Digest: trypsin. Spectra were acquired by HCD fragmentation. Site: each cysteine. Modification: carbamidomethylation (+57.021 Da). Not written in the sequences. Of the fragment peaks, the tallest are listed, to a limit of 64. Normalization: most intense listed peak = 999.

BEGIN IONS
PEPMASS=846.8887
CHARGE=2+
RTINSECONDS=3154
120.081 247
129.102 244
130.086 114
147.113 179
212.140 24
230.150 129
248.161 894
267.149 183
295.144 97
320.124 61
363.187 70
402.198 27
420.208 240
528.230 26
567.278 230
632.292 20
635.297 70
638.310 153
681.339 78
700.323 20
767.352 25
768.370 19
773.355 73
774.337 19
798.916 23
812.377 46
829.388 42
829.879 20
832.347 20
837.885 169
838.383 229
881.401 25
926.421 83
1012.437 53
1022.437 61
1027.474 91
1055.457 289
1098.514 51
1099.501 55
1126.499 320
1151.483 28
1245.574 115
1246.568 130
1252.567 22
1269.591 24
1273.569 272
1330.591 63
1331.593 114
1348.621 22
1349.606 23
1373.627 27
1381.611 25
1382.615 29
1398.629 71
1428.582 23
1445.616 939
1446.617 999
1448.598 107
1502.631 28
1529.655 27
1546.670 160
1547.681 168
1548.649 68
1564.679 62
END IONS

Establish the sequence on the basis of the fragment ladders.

Neutral mass 1691.763 Da (precursor m/z 846.8887, 2+).

y-ion series, C-terminus onward, starting at 19.018 (water plus a proton):
y1 147.113: +128.095 = K
y2 248.161: +101.048 = T
y3 363.187: +115.026 = D
y4 420.208: +57.021 = G
y5 567.278: +147.070 = F
y6 638.310: +71.032 = A
y7 767.352: +129.042 = E
y8 881.401: +114.049 = N
y9 1012.437: +131.036 = M
y11 1269.591: +257.154 = a gap that could be E + K, or R + T
y12 1398.629: +129.038 = E
From the last y ion to the whole peptide (MH+): 294.14 = maybe F + F

The b ladder begins at 1.007 (a proton) and is read from the N-terminus:
b2 295.144: +294.137 = maybe F + F
b 681.339: +386.195 = a gap, left open
b 812.377: +131.038 = M
b 926.421: +114.044 = N
b 1055.457: +129.036 = E
b 1126.499: +71.042 = A
b 1273.569: +147.070 = F
b 1330.591: +57.022 = G
b 1445.616: +115.025 = D
b 1546.670: +101.054 = T
Taking water and the last b ion from MH+ leaves 128.09 = K

What the steps support is [gap 294.137]E[gap 257.154]MNEAFGDTK; they leave the rest open.

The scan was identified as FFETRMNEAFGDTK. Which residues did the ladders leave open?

294.137 Da is FF, whose residues add up to 294.137.
257.154 Da is TR, whose residues add up to 257.149.
The whole peptide comes to 1691.761 Da, against 1691.763 measured.

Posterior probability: 99%
Annotated peaks:
* 1446.617 = b12+ isotope
* 1445.616 = b12+
* 248.161 = y2+
* 1126.499 = b9+
* 1055.457 = b8+
* 1273.569 = b10+
* 120.081 = imm F
* 129.102 = y1-H2O+
* 420.208 = y4+
* 567.278 = y5+
* 838.383 = precursor-NH3++
* 267.149 = a2+
* 147.113 = y1+
* 837.885 = precursor-H2O++
* 1547.681 = b13+ isotope
* 1546.670 = b13+
* 638.310 = y6+
* 1246.568 = a10+ isotope
* 230.150 = y2-H2O+
* 1245.574 = a10+
* 130.086 = y1-NH3+
* 295.144 = b2+
* 1027.474 = a8+
* 926.421 = b7+
* 681.339 = b5+
* 773.355 = y13++
* 1398.629 = y12+
* 363.187 = y3+
* 635.297 = y11++
* 1330.591 = b11+
* 320.124 = internal FGD
* 1012.437 = y9+
* 812.377 = b6+
* 1382.615 = y12-NH3+ isotope
* 402.198 = y4-H2O+
* 528.230 = b8++
* 1381.611 = y12-NH3+
* 767.352 = y7+
* 881.401 = y8+
* 1269.591 = y11+
* 1428.582 = b12-NH3+
* 1252.567 = y11-NH3+